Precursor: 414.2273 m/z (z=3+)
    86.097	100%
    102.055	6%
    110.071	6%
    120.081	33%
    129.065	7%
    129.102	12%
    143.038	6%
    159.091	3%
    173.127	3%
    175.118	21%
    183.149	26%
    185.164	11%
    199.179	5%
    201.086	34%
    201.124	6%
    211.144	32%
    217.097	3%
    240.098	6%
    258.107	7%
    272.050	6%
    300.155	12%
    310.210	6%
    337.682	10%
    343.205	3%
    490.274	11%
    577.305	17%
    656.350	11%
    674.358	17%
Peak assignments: y1 (175.118), y3 (343.205), y4 (490.274), y5 (577.305), y6 (674.358), y6^2 (337.682), b2 (258.107), y6-H2O (656.350), b2-H2O (240.098), a1 (102.055), internal PL-CO (183.149), internal PL (211.144), internal PLV (310.210), immonium L/I (86.097), immonium F (120.081)
Ranking: {"EQPLVPSFAPR": "99%"}
PTMs: none
Monoisotopic mass: 1239.6612 Da
Mass error: -0.9 ppm
Intensity explained: 73%
Cleavages seen: 6 of 10
Protein: ATP-dependent RNA helicase DeaD (deaD, Q88LR1)
Protein positions: 442-452
Order not fixed by the main ion series: E1-Q2, P3-V5, A9-P10

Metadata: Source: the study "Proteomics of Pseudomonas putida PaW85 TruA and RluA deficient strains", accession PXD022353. Origin (species): Pseudomonas putida KT2440. Conditions of this sample: strain: PaW85 (KT2440 isogenic); material: whole cells; genotype: wild type; medium: M9 glucose + casamino acids; time: mid-log phase. Digestion was done with trypsin. Tandem mass spectra were obtained on LTQ Orbitrap XL.